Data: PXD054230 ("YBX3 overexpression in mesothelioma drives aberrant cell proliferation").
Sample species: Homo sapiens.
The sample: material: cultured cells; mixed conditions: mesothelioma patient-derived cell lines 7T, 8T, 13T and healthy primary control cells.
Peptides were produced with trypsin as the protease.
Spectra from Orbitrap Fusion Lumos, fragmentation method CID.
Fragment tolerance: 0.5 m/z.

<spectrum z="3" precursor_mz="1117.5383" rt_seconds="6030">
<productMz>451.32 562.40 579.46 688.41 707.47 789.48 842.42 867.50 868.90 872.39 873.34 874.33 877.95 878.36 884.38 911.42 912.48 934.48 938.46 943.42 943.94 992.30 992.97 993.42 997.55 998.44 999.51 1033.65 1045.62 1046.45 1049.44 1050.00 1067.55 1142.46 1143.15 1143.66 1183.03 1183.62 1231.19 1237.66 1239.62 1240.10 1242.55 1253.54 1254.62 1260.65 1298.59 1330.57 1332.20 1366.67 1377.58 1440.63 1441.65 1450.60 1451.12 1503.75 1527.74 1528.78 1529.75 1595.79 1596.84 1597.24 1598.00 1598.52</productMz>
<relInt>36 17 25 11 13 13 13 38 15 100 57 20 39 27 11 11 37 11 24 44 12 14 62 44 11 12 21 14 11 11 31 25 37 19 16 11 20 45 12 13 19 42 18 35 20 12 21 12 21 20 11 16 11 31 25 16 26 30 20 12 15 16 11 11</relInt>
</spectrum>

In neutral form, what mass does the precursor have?
(m/z − 1.00728) × 3 = 3349.593 Da.

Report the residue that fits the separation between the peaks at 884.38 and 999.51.
gap=115.13; residue=aspartate (D); residue mass=115.03

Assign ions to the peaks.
{"451.32": "y1", "579.46": "y2", "707.47": "y3", "867.50": "y4", "938.46": "y5", "1067.55": "y6", "1253.54": "y7", "1366.67": "y8", "1596.84": "y10", "884.38": "b5", "999.51": "b6", "1298.59": "b9", "1440.63": "b11", "842.42": "b13^2", "877.95": "b14^2", "943.42": "b15^2", "992.97": "b16^2", "1049.44": "b17^2", "1142.46": "b18^2", "1242.55": "b20^2", "1450.60": "b23^2", "562.40": "y2-NH3", "868.90": "b14-H2O^2", "934.48": "b15-H2O^2", "1377.58": "b22-H2O^2", "1254.62": "y7 iso1", "1441.65": "b11 iso1"}

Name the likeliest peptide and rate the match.
(+304.21)-EEGYTDPAMAAQDAMVLWEAC(+57.02)QQK(+304.21) 99%

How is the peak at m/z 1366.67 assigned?
Peak m/z 1366.67 -> y8: the last 8 residues (LWEACQQK), charge 1+.

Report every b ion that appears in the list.
b5, b6, b9, b11, b13, b14, b15, b16, b17, b18, b20 and b23.